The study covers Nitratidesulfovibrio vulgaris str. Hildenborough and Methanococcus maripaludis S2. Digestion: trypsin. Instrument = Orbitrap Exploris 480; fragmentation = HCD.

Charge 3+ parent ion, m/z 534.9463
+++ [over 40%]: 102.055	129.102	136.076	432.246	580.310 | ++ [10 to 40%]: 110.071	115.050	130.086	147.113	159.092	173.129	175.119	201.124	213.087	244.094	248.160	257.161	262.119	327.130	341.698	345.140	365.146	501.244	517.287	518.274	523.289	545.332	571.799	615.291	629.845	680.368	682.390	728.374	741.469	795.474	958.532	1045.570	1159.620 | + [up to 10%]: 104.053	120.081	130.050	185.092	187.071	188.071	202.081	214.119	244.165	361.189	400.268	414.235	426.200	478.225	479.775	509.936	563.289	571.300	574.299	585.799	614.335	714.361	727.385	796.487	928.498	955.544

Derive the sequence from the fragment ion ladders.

From precursor m/z 534.9463 and charge 3+, the neutral mass comes to 1601.817 Da.

y ladder as read from the C-terminus, with water plus a proton (19.018) as the base:
y1 147.113: +128.095 = K
y2 248.160: +101.047 = T
y4 432.246: +184.086 = a mass that would fit P + S
y5 545.332: +113.086 = L/I
y6 682.390: +137.058 = H
y7 795.474: +113.084 = L/I
y8 958.532: +163.058 = Y
y9 1045.570: +87.038 = S
y10 1159.620: +114.050 = N
Delta (MH+ - last y): 443.20 = unidentified residues

The b ions, taken from the N-terminus, build up from a proton (1.007):
b ion 115.050: +114.043 = tentatively N, or G + G
b ion 244.094: +129.044 = E
b ion 345.140: +101.046 = T

From b 345.140, y 1159.620 and the neutral mass: 99.07 = V

The steps fix <gap 114.043>ETVNSYLHL<gap 184.086>TK, where a mass stands for residues that they leave open. Each L may be isoleucine.

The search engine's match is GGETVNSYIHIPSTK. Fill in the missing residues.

The gap of 114.043 is GG, calculated 114.043.
The gap of 184.086 is PS, calculated 184.085.
Peptide mass: 1601.805 Da (calculated).

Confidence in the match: secure
Peak labels: y4 (432.25); y10++ (580.31); immonium E (102.06); y1-H2O (129.10); immonium Y (136.08); b2 (115.05); internal TV-CO (173.13); y6 (682.39); y11++ (629.85); y9++ (523.29); y7 (795.47); y12++ (680.37); y5 (545.33); y1 (147.11); y10-NH3++ (571.80); b3 (244.09); immonium H (110.07); internal SYIH (501.24); y10 (1159.62); y3-H2O++ (159.09); y9 (1045.57); y1-NH3 (130.09); y8 (958.53); y6++ (341.70); b4 (345.14); b4-H2O (327.13); internal TV (201.12); y2 (248.16); internal NSY (365.15); y8++ (479.78); internal GE (187.07); y10-H2O++ (571.30); internal VN (214.12); internal PS (185.09); y4-H2O (414.24); b5-H2O (426.20); internal NS (202.08)